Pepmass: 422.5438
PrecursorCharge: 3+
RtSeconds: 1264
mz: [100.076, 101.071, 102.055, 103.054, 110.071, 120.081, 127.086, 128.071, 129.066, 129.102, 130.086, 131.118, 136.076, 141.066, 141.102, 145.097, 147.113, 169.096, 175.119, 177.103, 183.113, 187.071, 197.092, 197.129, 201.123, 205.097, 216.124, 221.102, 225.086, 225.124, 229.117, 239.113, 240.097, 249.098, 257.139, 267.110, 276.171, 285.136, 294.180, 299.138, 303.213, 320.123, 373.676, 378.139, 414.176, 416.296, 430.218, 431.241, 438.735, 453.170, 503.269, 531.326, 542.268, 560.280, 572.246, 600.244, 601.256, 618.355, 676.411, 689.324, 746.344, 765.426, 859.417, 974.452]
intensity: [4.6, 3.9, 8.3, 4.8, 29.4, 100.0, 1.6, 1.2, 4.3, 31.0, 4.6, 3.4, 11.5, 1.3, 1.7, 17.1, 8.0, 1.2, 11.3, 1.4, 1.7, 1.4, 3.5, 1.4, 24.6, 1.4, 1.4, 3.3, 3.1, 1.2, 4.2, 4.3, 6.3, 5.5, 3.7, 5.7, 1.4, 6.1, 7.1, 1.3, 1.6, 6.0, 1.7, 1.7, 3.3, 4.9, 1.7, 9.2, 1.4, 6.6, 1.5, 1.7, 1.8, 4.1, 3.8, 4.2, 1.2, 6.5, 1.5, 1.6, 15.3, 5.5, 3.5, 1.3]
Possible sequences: {"FGDESPLLTMR": 0.60, "another sequence or form": 0.40}
Observed mass: 1264.610 Da
Annotated peaks: immonium E at 102.055; immonium F at 120.081; y1 at 175.119; a2 at 177.103; b2 at 205.097; b3 at 320.123; y4-NH3 at 503.269; b8 at 859.417

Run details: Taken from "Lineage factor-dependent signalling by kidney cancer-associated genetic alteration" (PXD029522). Sample origin: Homo sapiens. The sample: material: cells; health: clear cell renal cell carcinoma; treatment: anti-PAX8 pull-down. Proteolytic enzyme: trypsin. Data were collected with HCD fragmentation on Q Exactive.